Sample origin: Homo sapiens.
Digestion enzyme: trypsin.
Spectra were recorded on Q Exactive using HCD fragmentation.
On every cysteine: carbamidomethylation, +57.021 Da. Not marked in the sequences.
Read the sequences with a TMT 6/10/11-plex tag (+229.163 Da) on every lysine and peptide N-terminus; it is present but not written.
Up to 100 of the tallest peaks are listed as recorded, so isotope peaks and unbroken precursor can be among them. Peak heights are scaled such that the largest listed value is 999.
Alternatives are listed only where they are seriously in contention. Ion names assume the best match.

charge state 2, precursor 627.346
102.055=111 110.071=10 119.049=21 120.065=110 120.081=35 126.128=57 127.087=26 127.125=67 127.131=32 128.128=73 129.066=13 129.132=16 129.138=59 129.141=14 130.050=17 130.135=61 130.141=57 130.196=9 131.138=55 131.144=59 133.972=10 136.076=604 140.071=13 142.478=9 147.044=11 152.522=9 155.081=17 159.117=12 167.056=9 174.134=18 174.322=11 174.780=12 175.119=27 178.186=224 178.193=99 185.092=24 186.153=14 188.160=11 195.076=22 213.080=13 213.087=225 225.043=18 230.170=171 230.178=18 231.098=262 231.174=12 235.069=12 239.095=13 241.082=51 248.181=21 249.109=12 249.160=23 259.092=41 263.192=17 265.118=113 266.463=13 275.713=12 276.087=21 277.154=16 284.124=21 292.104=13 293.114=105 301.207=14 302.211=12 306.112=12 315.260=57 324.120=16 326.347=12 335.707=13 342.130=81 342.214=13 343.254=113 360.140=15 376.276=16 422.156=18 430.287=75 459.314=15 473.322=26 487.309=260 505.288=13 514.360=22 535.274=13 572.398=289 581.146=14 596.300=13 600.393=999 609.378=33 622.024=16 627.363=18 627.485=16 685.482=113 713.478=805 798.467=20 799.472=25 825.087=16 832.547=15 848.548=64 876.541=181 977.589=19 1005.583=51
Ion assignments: 120.065 = y1, 249.109 = y2, 343.254 = b1, 430.287 = b2, 487.309 = b3, 600.393 = b4, 713.478 = b5, 876.541 = b6, 1005.583 = b7, 102.055 = y1-H2O, 231.098 = y2-H2O, 360.140 = y3-H2O, 315.260 = a1, 459.314 = a3, 572.398 = a4, 685.482 = a5, 848.548 = a6, 977.589 = a7, 241.082 = internal EE-H2O, 249.160 = internal IY-CO, 259.092 = internal EE, 265.118 = internal YE-CO, 277.154 = internal IY, 293.114 = internal YE, 422.156 = internal YEE, 136.076 = imm Y, 230.170 = cleaved tag, 126.128 = tag reporter, 127.125 = tag reporter, 127.131 = tag reporter, 128.128 = tag reporter, 129.132 = tag reporter, 129.138 = tag reporter, 129.141 = tag reporter, 130.135 = tag reporter, 130.141 = tag reporter, 131.138 = tag reporter, 131.144 = tag reporter, 231.174 = cleaved tag+i
Putative peptide: ISGLIYEET
Est. probability: 99%
Runners-up: n/a
Modifications: only the fixed ones
Molecular formula: C54[13C]4H93N10[15N]O19
Intensity explained: 77%
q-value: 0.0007
Cleavage: one end was not made by the enzyme
Stretches of unproven order: none